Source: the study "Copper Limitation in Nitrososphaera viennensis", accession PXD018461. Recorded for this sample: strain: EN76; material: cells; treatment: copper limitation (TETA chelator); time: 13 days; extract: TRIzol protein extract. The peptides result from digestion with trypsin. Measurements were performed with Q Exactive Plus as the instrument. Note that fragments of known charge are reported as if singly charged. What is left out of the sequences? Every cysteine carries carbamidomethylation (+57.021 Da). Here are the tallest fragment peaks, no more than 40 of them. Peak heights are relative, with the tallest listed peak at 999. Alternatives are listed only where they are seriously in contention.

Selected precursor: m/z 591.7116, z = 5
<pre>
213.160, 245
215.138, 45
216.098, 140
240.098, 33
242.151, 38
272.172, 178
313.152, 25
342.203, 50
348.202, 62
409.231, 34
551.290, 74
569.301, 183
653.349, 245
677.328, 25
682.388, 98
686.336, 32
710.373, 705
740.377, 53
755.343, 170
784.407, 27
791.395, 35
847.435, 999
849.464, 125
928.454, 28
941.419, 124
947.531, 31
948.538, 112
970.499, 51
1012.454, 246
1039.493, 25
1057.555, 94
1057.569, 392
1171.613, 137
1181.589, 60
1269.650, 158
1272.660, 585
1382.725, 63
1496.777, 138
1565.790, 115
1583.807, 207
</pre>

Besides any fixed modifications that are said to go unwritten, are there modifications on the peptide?
No.

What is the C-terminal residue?
Residue: arginine (R).

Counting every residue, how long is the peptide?
25 residues.

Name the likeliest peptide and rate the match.
VIEQYKEHLEINSVTNPIHGPFHPR
P(correct): 0.99

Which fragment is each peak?
847.435  y7
710.373  y6
1272.660  y11
1057.569  y9
213.160  b2
653.349  y5
1583.807  b13
272.172  y2
1269.650  b10
216.098  int TN
1496.777  b12
1171.613  y10
1565.790  b13-H2O
1382.725  b11
348.202  int PIH
740.377  b12-NH3^2+
342.203  b3
409.231  y3
313.152  int TNP

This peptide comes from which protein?
Large ribosomal subunit protein uL13 (rpl13p, A0A060HEZ5), residues 56 to 80.